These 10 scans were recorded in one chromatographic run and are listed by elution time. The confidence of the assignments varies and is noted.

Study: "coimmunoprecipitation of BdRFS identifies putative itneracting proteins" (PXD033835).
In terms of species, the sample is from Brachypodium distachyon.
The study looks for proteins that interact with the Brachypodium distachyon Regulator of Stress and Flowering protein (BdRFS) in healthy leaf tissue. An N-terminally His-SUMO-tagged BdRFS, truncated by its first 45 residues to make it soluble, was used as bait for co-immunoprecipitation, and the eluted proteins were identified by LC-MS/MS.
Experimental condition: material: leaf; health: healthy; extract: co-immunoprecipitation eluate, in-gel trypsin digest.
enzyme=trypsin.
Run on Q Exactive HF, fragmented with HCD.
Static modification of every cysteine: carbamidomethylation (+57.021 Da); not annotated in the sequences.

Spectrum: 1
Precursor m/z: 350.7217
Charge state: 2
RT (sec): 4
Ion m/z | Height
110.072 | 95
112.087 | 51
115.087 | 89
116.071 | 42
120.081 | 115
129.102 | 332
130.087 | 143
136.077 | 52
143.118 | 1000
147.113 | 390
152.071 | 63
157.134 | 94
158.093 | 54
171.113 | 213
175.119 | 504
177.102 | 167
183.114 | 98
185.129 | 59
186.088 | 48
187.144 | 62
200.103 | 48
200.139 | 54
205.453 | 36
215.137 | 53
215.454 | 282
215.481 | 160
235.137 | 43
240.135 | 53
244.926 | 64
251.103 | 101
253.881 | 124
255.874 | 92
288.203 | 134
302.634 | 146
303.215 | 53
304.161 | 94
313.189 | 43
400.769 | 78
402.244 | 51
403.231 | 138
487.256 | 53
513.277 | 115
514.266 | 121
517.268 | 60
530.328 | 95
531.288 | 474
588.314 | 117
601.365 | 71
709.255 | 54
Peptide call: unidentified

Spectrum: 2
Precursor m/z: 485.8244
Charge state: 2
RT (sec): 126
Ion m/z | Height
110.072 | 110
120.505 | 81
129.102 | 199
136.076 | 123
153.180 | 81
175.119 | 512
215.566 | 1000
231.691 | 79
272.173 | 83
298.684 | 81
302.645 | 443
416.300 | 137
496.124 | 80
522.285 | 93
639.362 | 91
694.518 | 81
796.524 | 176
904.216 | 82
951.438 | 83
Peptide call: unidentified

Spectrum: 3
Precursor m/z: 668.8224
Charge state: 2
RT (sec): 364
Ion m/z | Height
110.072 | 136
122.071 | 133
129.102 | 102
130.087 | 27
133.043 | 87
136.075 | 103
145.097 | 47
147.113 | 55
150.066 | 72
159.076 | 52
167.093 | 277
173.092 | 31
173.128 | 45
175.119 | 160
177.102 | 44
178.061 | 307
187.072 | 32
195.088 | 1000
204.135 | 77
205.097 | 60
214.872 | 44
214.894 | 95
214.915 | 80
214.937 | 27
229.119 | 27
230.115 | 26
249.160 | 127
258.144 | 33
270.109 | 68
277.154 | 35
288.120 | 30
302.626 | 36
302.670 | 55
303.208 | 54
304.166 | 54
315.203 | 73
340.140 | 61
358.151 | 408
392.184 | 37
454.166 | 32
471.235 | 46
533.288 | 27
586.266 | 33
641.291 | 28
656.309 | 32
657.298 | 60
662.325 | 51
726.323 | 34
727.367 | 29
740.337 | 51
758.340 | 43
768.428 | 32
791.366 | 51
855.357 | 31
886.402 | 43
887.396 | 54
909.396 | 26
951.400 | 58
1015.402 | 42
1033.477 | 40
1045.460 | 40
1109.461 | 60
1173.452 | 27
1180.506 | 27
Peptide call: unassigned

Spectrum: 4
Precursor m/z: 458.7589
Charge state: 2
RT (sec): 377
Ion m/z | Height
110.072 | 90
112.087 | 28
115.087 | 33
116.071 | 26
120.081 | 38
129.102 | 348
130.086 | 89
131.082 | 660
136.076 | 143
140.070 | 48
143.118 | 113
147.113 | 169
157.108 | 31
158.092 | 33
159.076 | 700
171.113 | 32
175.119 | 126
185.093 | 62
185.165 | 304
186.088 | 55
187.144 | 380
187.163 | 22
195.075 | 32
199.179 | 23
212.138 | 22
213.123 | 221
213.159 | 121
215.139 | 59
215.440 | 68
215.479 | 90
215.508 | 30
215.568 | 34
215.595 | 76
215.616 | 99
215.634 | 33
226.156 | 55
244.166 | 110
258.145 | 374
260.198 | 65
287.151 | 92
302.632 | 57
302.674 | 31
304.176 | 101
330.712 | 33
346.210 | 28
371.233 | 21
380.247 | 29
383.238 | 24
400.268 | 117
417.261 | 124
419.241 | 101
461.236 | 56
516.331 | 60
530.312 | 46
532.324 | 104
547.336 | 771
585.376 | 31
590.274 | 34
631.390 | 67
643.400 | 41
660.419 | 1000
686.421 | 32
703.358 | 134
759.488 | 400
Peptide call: unidentified
Several fragments fit a peptide of similar m/z: SAVLFRPK (2+, m/z 459.28): 147.113 -> y1, 159.076 -> b2, 244.166 -> y2, 258.145 -> b3, 400.268 -> y3, 547.336 -> y4, 660.419 -> y5, 759.488 -> y6

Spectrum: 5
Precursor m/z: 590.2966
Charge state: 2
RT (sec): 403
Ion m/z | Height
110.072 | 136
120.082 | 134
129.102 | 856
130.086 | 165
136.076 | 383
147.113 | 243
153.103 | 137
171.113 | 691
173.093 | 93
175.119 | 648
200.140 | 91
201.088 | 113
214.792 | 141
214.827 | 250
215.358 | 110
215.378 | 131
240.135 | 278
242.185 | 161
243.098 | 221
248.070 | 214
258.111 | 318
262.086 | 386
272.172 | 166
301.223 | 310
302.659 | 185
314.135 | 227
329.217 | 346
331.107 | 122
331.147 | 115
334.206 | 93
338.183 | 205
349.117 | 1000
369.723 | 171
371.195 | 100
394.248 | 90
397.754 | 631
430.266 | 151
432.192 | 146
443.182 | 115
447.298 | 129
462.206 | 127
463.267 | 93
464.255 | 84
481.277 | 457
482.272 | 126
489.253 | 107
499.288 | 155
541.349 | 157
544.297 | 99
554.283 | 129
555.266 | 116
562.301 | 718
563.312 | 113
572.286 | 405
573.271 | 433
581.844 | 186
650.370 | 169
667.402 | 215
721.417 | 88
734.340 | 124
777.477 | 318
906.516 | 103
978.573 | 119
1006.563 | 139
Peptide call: no reliable match

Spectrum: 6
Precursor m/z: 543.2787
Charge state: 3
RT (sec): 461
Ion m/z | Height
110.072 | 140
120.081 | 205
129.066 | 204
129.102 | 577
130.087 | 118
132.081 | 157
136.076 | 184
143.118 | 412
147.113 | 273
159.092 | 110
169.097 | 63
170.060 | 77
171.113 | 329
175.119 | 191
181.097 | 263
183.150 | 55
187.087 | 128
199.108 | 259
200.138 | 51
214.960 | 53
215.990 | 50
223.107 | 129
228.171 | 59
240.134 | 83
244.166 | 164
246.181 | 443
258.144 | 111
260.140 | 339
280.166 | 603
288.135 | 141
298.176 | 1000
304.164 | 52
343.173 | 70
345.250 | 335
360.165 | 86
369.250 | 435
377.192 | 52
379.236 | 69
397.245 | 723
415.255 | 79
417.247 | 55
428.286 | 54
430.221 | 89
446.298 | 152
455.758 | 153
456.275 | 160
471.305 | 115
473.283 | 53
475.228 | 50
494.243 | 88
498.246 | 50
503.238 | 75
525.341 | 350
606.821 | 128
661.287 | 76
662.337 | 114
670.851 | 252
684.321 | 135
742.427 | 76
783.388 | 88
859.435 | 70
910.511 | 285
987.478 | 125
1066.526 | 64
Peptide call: TWQGRPENIEAAQK
Certainty: favoured, 80%
Fragment assignments: 129.102 -> y1-H2O, 130.087 -> y1-NH3, 147.113 -> y1, 159.092 -> imm W, 258.144 -> y2-NH3, 260.140 -> a2, 288.135 -> b2, 417.247 -> y4, 606.821 -> y11²⁺, 662.337 -> y12-NH3²⁺, 670.851 -> y12²⁺

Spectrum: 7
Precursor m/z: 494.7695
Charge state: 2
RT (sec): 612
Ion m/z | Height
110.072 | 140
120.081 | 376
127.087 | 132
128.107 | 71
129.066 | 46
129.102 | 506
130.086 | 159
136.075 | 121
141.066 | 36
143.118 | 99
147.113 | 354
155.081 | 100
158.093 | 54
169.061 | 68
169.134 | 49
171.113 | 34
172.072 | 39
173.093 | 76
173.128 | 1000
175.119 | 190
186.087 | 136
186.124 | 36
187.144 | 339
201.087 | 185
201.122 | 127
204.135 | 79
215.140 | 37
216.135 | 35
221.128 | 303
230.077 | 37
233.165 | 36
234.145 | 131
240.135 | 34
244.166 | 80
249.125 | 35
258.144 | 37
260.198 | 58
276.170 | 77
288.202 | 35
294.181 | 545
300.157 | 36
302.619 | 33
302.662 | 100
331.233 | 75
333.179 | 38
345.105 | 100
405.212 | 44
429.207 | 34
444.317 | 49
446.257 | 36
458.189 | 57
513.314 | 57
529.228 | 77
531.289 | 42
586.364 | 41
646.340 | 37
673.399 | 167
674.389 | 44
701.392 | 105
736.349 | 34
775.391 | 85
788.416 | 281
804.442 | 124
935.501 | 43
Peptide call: TVDNDLALK
Certainty: probable, 90%
Fragment assignments: 129.102 -> y1-H2O, 130.086 -> y1-NH3, 147.113 -> y1, 173.128 -> a2, 201.122 -> b2, 260.198 -> y2, 300.157 -> int DLA, 331.233 -> y3, 345.105 -> int DND, 444.317 -> y4, 458.189 -> int DNDL, 673.399 -> y6, 788.416 -> y7

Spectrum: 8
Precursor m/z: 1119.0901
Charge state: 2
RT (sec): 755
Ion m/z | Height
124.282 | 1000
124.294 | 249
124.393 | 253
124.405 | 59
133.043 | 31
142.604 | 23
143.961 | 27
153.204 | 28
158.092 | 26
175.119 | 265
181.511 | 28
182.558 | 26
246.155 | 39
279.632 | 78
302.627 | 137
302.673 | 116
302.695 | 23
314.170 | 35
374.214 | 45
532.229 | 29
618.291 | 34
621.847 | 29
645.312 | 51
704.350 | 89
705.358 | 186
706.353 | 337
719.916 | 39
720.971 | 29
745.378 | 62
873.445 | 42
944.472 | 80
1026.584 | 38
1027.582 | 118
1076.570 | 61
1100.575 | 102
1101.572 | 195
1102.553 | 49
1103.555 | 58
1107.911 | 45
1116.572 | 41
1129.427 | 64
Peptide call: none found

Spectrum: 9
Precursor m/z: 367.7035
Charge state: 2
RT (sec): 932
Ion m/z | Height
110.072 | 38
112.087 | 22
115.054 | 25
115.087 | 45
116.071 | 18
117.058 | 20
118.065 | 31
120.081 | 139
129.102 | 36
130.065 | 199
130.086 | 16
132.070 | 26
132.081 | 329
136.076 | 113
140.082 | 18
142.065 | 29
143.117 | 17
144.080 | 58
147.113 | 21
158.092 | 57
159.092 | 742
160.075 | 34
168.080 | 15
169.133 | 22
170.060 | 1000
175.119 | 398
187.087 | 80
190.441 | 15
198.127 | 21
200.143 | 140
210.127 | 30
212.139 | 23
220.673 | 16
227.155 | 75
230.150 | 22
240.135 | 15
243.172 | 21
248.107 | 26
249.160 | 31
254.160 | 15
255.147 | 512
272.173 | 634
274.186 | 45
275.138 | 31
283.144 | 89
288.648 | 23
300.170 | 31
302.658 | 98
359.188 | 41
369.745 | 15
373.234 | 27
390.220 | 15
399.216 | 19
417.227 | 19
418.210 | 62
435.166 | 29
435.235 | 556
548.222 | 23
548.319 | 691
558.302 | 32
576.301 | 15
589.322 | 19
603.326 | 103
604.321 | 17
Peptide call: no confident match

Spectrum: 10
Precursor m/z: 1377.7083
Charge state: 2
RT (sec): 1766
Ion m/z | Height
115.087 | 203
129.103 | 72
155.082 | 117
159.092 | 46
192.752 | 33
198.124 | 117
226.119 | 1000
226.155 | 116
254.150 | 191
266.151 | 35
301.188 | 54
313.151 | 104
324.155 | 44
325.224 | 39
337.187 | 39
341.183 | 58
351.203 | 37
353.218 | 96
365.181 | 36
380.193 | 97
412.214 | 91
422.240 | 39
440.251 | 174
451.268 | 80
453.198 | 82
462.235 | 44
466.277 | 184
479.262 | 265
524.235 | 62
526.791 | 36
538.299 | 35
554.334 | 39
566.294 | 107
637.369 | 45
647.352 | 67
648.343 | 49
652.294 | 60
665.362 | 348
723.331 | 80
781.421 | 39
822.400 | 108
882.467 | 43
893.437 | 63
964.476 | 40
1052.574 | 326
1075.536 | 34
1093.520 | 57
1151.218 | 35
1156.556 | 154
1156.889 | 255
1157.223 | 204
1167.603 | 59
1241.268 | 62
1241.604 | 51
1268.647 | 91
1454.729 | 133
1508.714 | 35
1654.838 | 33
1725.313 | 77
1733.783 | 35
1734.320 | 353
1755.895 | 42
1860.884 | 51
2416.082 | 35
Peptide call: none found